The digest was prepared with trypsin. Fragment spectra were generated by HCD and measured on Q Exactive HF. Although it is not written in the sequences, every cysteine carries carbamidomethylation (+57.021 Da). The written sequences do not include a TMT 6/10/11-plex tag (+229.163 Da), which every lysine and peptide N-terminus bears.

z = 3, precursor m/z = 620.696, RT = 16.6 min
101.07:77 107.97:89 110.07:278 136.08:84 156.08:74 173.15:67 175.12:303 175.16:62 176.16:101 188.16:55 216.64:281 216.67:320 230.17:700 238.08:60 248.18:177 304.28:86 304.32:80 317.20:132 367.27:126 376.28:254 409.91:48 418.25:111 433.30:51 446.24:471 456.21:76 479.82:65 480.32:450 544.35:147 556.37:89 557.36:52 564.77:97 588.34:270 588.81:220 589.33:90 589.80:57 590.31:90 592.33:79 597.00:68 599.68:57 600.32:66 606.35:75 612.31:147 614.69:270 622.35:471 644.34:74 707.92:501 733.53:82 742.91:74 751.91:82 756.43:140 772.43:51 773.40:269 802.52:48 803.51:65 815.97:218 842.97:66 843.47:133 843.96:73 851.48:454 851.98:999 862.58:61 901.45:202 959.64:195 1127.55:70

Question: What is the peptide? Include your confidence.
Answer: SEPTEQPEKK (very high)

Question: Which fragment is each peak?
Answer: 101.07 is imm. Q, 230.17 is intact tag, 317.20 is b1+, 367.27 is y2++, 376.28 is y1+, 418.25 is a2+, 446.24 is b2+, 480.32 is y4++, 544.35 is y5++, 614.69 is prec-H2O+++, 644.34 is b4+, 707.92 is y8++, 733.53 is y2+, 742.91 is b9++, 772.43 is y9++, 773.40 is b5+, 862.58 is y3+, 901.45 is b6+, 959.64 is y4+, 1127.55 is b8+